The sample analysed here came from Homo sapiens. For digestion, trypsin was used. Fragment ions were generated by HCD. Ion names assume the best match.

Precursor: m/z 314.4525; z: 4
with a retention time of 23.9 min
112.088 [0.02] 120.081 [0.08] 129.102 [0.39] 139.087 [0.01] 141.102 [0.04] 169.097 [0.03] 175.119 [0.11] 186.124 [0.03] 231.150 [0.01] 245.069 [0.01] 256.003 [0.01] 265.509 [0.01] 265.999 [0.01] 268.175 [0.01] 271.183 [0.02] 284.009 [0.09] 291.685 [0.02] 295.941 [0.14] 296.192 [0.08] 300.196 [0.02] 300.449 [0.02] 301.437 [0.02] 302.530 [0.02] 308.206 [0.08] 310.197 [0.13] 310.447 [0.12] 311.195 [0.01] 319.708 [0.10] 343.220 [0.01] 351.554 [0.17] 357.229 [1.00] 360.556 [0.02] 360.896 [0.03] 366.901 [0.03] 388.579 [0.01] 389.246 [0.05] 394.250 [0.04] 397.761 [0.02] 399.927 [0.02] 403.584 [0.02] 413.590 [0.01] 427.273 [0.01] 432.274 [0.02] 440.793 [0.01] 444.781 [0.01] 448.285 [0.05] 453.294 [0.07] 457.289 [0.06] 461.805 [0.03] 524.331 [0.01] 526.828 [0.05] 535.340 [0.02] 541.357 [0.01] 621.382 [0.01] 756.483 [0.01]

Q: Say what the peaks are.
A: 175.119 (y1 +R), 541.357 (y4 +PLR), 271.183 (y4(2+)), 319.708 (y5(2+) +P), 397.761 (y6(2+) +R), 265.509 (y6(3+)), 461.805 (y7(2+) +K), 308.206 (y7(3+)), 535.340 (y8(2+) +F), 357.229 (y8(3+)), 268.175 (y8(4+)), 399.927 (y9(3+) +K), 186.124 (b2 +GK), 231.150 (b4(2+) +FK), 360.896 (b9(3+)), 427.273 (y3-NH3), 524.331 (y4-NH3), 621.382 (y5-NH3), 311.195 (y5-NH3(2+)), 389.246 (y6-NH3(2+)), 453.294 (y7-NH3(2+)), 526.828 (y8-NH3(2+)), 169.097 (b2-NH3), 300.196 (b5-H2O(2+)), 310.197 (parent-NH3(4+)), 432.274 (internal-FKR), 112.088 (imm. R-NH3), 120.081 (imm. F), 310.447 (parent-NH3(4+) M+1)

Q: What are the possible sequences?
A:
1. GKFKRPPLRR (prob. 0.99)